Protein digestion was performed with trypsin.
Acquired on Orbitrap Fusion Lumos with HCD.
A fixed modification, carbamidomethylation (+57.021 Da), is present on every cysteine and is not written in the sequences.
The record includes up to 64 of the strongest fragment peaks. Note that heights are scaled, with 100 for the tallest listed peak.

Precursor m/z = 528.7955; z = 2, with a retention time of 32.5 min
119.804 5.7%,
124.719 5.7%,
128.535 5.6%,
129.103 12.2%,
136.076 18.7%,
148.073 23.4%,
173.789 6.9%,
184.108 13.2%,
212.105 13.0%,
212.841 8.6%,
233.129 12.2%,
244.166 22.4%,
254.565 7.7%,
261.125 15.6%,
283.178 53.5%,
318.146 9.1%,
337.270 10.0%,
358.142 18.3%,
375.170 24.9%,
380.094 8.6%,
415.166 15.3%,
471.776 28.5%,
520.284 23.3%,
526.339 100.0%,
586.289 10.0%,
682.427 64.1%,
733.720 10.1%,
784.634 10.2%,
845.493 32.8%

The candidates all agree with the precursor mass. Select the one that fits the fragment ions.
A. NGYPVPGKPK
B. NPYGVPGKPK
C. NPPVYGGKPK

It is B, NPYGVPGKPK.

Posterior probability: 0.99
What each peak is:
526.339	y5
682.427	y7
283.178	int PGK
845.493	y8
471.776	y9^2
375.170	b3
520.284	prec-NH3^2
244.166	y2
136.076	imm(Y)
358.142	b3-NH3
261.125	int PY
415.166	b4-NH3
184.108	a2
212.105	b2
233.129	int PY-CO
129.103	y1-H2O
318.146	int PYG